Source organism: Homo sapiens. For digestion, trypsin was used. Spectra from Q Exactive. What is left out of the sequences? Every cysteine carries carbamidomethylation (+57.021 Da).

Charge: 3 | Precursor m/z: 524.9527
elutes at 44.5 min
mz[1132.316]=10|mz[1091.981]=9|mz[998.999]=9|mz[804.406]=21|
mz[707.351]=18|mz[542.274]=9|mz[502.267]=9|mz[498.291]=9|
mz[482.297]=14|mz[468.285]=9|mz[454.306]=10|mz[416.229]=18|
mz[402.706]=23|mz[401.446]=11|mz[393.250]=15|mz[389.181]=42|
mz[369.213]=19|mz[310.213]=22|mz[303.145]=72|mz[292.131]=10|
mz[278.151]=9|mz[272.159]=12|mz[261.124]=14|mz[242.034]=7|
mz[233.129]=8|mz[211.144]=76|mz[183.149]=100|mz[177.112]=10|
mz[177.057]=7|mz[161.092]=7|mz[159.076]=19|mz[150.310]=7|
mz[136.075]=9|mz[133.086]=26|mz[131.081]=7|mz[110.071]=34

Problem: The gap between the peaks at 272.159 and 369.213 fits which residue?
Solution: The difference is 97.054, which corresponds to proline (P), residue mass 97.053.

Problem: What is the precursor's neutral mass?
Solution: The value is 1571.836 Da, the product of (m/z − 1.00728) and 3.

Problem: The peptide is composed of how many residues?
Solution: Residue count: 14.

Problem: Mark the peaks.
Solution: 303.145: y2, 416.229: y3, 707.351: y5, 804.406: y6, 402.706: y6++, 159.076: b2, 272.159: b3, 369.213: b4, 482.297: b5, 131.081: a2, 454.306: a5, 310.213: internal PIV, 389.181: internal PYQ, 498.291: internal PIVTS, 502.267: internal PYQI, 542.274: internal YQIH, 110.071: immonium H, 136.075: immonium Y

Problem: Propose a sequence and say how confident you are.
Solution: TGIPIVTSPYQIHF
Confidence in the match: 99%

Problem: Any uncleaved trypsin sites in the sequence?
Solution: No missed cleavages.

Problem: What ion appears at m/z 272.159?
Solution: m/z 272.159 is assigned as b3, that is, the first 3 residues (TGI), charge 1+.